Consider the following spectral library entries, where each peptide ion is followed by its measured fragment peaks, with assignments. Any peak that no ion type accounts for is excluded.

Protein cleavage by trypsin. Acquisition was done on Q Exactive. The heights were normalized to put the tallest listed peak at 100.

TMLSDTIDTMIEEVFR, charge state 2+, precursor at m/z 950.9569
173.129 11 LS-CO internal
175.119 31 y(1)
187.144 7 TI-CO internal
197.128 9 TI-H2O internal
199.072 6 DT-H2O internal
201.124 28 LS internal
205.101 86 a(2)
215.139 8 TI internal
217.083 10 DT internal
233.096 75 b(2)
286.104 9 SDT-H2O internal
304.114 7 SDT internal
305.161 10 y(2)-NH3
550.301 22 y(4)
679.347 19 y(5)
792.429 22 y(6)
923.475 15 y(7)
1024.520 51 y(8)
1139.531 100 y(9)
1353.684 28 y(11)
Assignment confidence: confident, 99%

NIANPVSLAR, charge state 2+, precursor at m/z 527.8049
169.133 8 PV-CO internal
173.128 4 SL-CO internal
175.119 35 y(1)
183.113 24 SL-H2O internal
186.088 8 AN internal
197.128 9 PV internal
200.139 87 a(2)
201.124 4 SL internal
212.103 6 NP internal
228.134 30 b(2)
266.151 3 PVS-H2O internal
284.161 4 PVS internal
299.171 12 b(3)
446.274 5 y(4)
545.342 4 y(5)
642.394 82 y(6)
739.411 5 y(7)-NH3
756.440 37 y(7)
827.470 100 y(8)
Assignment confidence: confident, 99%